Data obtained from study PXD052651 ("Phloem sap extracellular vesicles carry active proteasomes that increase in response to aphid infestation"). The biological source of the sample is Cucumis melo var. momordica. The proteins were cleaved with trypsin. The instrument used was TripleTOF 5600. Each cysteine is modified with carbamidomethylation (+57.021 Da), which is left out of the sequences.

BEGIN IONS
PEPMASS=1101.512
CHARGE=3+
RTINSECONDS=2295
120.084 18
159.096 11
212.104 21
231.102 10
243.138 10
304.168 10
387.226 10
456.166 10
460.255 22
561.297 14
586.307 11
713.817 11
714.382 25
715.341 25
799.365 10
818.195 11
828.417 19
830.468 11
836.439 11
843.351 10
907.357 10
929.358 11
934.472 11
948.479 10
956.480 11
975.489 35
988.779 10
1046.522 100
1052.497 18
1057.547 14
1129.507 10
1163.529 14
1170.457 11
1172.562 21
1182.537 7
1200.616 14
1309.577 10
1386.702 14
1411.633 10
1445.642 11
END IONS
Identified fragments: 1046.522 is b_10, 975.489 is b_9, 715.341 is b_7, 460.255 is y_4, 828.417 is b_8, 1052.497 is y_9, 561.297 is y_5, 1200.616 is b_12, 1386.702 is b_13, 1163.529 is y_10-H2O, 836.439 is y_7, 1309.577 is y_11
Best hit: RDDVSAAIFAPGWVYESEQETDFQTAQNK (0.90)
Modifications: none | Elemental formula: C145H212N38O51 | Explained intensity: 47% | Backbone bonds with an ion: 11 of 28 | Protein match: mannosyl-glycoprotein endo-beta-N-acetylglucosaminidase (E5676_scaffold529G00270, A0A5A7SX49) | Location: 296-324 | Protein's organism: Cucumis melo | Measured neutral mass: 3301.514 Da | Order not shown by the fragments: R1-A7, P11-G12, V14-E18, Q19-E20, T21-D22, F23-Q24, A26-K29